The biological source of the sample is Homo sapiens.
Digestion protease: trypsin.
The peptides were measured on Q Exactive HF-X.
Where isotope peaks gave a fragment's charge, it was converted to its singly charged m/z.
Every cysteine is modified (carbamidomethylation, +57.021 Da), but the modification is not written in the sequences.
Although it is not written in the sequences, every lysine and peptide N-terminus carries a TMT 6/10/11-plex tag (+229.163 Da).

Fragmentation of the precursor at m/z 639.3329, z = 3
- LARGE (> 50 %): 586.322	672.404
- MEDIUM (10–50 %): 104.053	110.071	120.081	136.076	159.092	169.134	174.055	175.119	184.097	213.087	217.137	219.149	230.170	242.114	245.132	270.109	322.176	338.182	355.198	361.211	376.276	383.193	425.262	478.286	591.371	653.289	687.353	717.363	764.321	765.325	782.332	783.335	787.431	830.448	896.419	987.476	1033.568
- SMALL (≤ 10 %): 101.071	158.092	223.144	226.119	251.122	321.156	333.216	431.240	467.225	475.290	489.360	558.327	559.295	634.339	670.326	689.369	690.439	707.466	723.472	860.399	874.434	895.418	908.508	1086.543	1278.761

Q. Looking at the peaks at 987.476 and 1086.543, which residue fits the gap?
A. The separation is 99.067, consistent with valine (V) at residue mass 99.068.

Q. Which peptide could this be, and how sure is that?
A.
* MPQMIVNWQQQQR: 99%

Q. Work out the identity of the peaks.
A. 101.071 Imm-Q, 104.053 Imm-M, 158.092 y1-NH3, 159.092 Imm-W, 175.119 y1, 230.170 intact tag, 333.216 a1, 361.211 b1, 431.240 y3, 558.327 a3, 559.295 y4, 586.322 b3, 670.326 y5-NH3, 687.353 y5, 689.369 a4, 717.363 b4, 830.448 b5, 987.476 y7, 1086.543 y8